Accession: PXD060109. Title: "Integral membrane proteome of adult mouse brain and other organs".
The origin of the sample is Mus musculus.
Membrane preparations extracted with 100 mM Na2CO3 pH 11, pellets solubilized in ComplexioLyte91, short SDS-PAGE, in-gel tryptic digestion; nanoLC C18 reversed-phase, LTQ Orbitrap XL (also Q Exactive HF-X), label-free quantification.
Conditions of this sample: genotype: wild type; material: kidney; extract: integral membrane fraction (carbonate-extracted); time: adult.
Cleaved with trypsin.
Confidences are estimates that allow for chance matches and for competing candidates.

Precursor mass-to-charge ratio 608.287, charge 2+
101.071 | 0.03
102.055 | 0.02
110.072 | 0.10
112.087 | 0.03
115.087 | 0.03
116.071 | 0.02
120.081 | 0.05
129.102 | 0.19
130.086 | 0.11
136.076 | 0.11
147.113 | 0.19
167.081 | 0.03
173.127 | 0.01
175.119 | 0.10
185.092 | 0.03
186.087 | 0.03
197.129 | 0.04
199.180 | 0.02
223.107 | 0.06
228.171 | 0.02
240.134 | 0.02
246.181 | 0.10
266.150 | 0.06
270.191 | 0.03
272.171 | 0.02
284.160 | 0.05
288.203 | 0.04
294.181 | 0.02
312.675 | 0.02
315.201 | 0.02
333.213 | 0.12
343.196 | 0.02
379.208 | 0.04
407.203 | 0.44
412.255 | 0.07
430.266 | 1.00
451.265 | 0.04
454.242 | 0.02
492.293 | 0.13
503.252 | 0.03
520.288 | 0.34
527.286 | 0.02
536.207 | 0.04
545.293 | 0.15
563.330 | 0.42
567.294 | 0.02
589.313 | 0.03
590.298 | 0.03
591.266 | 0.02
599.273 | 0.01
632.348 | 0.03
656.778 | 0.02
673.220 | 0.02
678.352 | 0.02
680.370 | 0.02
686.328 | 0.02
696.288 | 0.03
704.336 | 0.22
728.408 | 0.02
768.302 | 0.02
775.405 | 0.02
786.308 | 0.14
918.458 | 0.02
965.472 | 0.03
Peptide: SYRLC[+47.9847]DPSVK, probability 90%
Mods: trioxidation on C5 | Molecular formula: C50H82N14O19S | Theoretical neutral mass: 1214.5601 Da | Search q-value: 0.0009 | Taxon: Mus musculus | Measured neutral mass: 1214.559 Da | Order taken from the database: S1-Y2
Peaks accounted for:
y1	147.11
y2	246.18
y3	333.21
y4	430.27
y5	545.29
y6	696.29
y8	965.47
b3	407.20
b4	520.29
b6	786.31
y1-H2O	129.10
y1-NH3	130.09
y2-H2O	228.17
y3-H2O	315.20
y4-H2O	412.26
y5-H2O	527.29
b6-H2O	768.30
a2	223.11
a3	379.21
a4	492.29
int. PS-H2O	167.08
int. PS	185.09
int. PSV-H2O	266.15
int. RL	270.19
int. PSV	284.16
imm(R-NH3)	112.09
imm(Y)	136.08